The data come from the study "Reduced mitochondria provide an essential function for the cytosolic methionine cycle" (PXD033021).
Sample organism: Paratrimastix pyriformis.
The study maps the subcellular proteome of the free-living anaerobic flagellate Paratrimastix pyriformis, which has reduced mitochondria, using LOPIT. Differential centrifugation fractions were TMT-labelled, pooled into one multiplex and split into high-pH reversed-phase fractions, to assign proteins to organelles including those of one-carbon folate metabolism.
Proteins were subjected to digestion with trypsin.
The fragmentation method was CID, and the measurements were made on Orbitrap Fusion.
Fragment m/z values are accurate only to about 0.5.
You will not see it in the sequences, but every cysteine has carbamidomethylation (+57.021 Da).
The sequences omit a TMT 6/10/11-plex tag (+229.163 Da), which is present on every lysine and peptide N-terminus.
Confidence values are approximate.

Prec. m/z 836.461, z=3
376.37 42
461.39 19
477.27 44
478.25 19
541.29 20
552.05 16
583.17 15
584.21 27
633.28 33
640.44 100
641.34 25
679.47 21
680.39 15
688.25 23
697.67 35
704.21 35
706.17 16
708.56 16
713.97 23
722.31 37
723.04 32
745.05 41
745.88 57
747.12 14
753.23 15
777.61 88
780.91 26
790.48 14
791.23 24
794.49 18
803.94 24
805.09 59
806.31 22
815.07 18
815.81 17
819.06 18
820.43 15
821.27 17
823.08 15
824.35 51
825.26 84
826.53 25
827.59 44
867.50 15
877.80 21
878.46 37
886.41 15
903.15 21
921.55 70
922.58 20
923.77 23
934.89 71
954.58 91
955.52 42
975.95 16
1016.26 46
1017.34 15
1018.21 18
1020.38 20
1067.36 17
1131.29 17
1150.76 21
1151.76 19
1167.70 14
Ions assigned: 376.37: y1 +K; 477.27: y2 +T; 824.35: y5 +ALY; 921.55: y6 +P; 461.39: y6 2+; 541.29: y7 2+ +C; 777.61: y11 2+; 584.21: b3 +QLL; 697.67: b4 +L; 826.53: b5 +E; 954.58: b6 +Q; 1150.76: b8 +PV; 713.97: b10 2+ +EM(+15.99); 934.89: b14 2+; 1016.26: b15 2+ +Y; 640.44: y3 or b9 2+; 679.47: y9 2+ or b4-H2O; 478.25: y2 iso1; 922.58: y6 iso1; 955.52: b6 iso1; 1151.76: b8 iso1
Likeliest peptide: QLLLEQPVEM(+15.99)CPALYTK 99%
Calculated mass: 2506.3581 Da; Share of listed intensity explained: 46%; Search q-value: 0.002; Protein: E3 ubiquitin-protein ligase HERC2 (PAPYR_6903, A0ABQ8UH86); Species: Paratrimastix pyriformis; Measured neutral mass: 2506.361 Da; Specificity: one end was not made by the enzyme